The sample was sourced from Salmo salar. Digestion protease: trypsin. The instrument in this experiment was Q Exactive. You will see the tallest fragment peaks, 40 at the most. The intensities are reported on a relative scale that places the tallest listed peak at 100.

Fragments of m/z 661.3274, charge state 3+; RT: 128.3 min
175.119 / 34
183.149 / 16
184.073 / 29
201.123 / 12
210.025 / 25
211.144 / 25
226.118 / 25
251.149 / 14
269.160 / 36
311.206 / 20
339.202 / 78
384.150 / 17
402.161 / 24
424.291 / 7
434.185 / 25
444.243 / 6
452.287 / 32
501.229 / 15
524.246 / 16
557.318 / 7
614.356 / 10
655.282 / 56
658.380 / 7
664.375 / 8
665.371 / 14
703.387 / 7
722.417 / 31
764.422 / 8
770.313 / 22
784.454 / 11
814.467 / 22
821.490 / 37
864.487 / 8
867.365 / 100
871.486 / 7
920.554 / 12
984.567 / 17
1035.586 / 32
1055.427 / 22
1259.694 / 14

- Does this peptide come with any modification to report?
  Negative.

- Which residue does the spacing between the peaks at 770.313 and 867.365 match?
  The gap amounts to 97.052; the matching residue is proline (P) at residue mass 97.053.

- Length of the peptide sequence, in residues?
  Peptide length = 18 residues.

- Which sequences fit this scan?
  SLKDILSGIGMPDMFSDR
Conf.: 99%

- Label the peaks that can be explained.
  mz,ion
175.119,y1+
201.123,b2+
311.206,b3-H2O+
434.185,y7++
444.243,b4+
524.246,y4+
655.282,y5+
770.313,y6+
814.467,b8+
867.365,y7+
984.567,b10+
1055.427,y9+